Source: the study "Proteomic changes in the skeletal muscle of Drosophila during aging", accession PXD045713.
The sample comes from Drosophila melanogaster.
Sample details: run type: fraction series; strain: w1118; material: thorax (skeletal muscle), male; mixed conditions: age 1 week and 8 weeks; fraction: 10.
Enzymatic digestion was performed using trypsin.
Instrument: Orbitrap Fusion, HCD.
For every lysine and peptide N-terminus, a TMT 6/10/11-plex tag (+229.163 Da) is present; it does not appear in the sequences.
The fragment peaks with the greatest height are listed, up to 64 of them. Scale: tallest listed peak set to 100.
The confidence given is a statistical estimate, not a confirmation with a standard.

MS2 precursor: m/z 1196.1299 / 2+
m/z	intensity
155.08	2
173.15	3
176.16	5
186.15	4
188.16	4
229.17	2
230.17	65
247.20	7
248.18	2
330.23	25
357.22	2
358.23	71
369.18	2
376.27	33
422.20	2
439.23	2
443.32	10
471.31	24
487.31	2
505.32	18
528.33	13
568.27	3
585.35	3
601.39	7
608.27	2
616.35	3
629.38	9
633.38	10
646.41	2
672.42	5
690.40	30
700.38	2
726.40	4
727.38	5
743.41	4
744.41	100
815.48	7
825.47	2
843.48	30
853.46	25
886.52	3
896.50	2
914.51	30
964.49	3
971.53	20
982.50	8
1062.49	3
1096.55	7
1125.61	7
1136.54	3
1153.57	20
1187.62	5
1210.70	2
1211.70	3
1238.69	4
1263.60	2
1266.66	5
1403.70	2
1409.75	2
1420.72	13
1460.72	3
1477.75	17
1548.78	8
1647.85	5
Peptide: QIGTDVAGPGLGNEYGQEK (99%)
Elemental formula: C98[13C]8H169N25[15N]2O35
Calculated mass: 2390.2483 Da
Share of listed intensity explained: 92%
Bond coverage: 17 of 18
Observed mass: 2390.245 Da
Identified fragments: internal GP 155.08 | tag ion 230.17 | a(1)+ 330.23 | b(1)+ 358.23 | y(1)+ 376.27 | internal PGLGN 439.23 | a(2)+ 443.32 | b(2)+ 471.31 | y(2)-H2O+ 487.31 | y(2)+ 505.32 | b(3)+ 528.33 | internal PGLGNE 568.27 | a(4)+ 601.39 | y(3)-NH3+ 616.35 | b(4)+ 629.38 | y(3)+ 633.38 | y(4)+ 690.40 | b(5)-H2O+ 726.40 | b(5)-NH3+ 727.38 | b(5)+ 744.41 | a(6)+ 815.48 | b(6)-H2O+ 825.47 | b(6)+ 843.48 | y(5)+ 853.46 | a(7)+ 886.52 | b(7)-H2O+ 896.50 | b(7)+ 914.51 | y(6)-H2O+ 964.49 | b(8)+ 971.53 | y(6)+ 982.50 | y(7)+ 1096.55 | b(10)+ 1125.61 | y(8)-NH3+ 1136.54 | y(8)+ 1153.57 | precursor-NH3++ 1187.62 | a(11)+ 1210.70 | a(11)+ isotope 1211.70 | b(11)+ 1238.69 | y(9)+ 1266.66 | y(11)-NH3+ 1403.70 | b(13)+ 1409.75 | y(11)+ 1420.72 | y(12)-NH3+ 1460.72 | y(12)+ 1477.75 | y(13)+ 1548.78 | y(14)+ 1647.85